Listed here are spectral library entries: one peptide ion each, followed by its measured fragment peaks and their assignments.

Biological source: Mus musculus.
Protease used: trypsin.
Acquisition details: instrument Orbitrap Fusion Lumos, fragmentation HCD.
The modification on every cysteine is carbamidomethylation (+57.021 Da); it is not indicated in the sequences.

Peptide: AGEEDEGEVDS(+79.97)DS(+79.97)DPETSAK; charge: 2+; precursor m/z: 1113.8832
171.039 39
178.243 57
179.203 44
187.072 118 internal-GE
204.087 58
218.150 156 y2
241.083 80 internal-EE-18
245.078 86 internal-ED
258.110 213 b3
259.095 68 internal-EE
305.184 205 y3
316.114 116 internal-GEE
356.112 100
374.125 48
387.151 75 b4
406.232 157 y4
413.130 82
431.143 99 internal-GEED
456.174 97
470.276 403
471.179 53
481.079 50
484.170 113 b5-18
502.181 72 b5
537.203 57
542.178 101
572.584 60
585.221 75
613.215 122 b6-18
631.220 102 b6
632.329 999 y6
670.239 91 b7-18
688.238 71 b7
747.354 107 y7
799.277 87 b8-18
816.377 104 y8-98
817.294 150 b8
916.346 83 b9
931.399 90 y9-98
937.447 192
1000.422 93
1015.995 69
1016.473 139
1031.399 74 b10
1034.966 68
1047.509 73
1055.989 130
1056.538 143
1065.008 370
1065.526 424
1074.536 89
1081.197 72
1081.539 92
1098.425 102 y10-98
1105.536 76
1179.550 68
1213.437 370 y11-98
1214.486 254
1312.494 141 y12-98
1379.085 65
1400.583 182
1410.493 86 y12
1450.605 62
1498.549 154 y14-98
1499.584 69
1660.828 152
How sure: 0.99